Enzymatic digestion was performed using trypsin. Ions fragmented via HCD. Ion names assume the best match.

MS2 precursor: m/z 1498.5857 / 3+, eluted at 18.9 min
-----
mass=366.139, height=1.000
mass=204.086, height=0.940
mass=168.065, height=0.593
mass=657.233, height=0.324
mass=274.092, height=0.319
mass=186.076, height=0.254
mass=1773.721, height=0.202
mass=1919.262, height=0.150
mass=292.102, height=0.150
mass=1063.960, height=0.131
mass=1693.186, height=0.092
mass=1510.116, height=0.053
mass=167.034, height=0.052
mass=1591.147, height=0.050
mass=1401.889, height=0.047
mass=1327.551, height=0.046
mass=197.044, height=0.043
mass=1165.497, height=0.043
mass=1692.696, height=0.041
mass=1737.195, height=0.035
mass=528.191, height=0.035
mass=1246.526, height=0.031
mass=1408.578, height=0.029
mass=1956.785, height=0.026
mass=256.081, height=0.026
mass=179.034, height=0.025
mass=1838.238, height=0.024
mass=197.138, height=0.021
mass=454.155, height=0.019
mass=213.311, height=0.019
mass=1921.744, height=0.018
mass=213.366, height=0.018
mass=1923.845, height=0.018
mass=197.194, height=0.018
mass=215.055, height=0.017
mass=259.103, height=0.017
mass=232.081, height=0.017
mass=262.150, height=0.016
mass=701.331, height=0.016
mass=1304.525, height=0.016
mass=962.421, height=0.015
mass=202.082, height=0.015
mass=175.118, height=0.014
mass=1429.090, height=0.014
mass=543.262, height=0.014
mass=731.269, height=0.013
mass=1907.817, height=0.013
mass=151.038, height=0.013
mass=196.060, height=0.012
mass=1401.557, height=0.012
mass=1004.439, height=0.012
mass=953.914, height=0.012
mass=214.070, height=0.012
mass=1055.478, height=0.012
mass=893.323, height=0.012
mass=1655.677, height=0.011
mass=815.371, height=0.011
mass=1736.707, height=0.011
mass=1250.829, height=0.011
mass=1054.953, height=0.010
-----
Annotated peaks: 168.065 = ox HexNAc-2H2O, 175.118 = y1+, 186.076 = ox HexNAc-H2O, 202.082 = b2+, 204.086 = ox HexNAc, 259.103 = b3+, 262.150 = y2+, 274.092 = ox NeuAc-H2O, 292.102 = ox NeuAc, 366.139 = ox HexHexNAc, 528.191 = ox Hex2HexNAc, 543.262 = y5+, 657.233 = ox HexHexNAcNeuAc, 701.331 = y7+, 815.371 = y8+, 962.421 = Y0++, 1063.960 = Y1++, 1165.497 = Y2++, 1246.526 = Y3++, 1327.551 = Y4++, 1408.578 = Y5++, 1923.845 = Y0+
Best match: NSGLYTC(+57.02)QAN(+2569.90)NSASGHSR
Est. probability: 0.90
Modifications: carbamidomethylation on C7 and an N-glycan of composition HexNAc5Hex6NeuAc2 on N10 | Molecular formula: C173H277N35O101S | Theoretical neutral mass: 4492.7336 Da | Matched intensity: 77% | Cleavages seen: 7 of 17 | Precursor neutral mass: 4492.735 Da | Residues the ladder does not order: N1-S2, L4-N10, S12-A13, S14-H16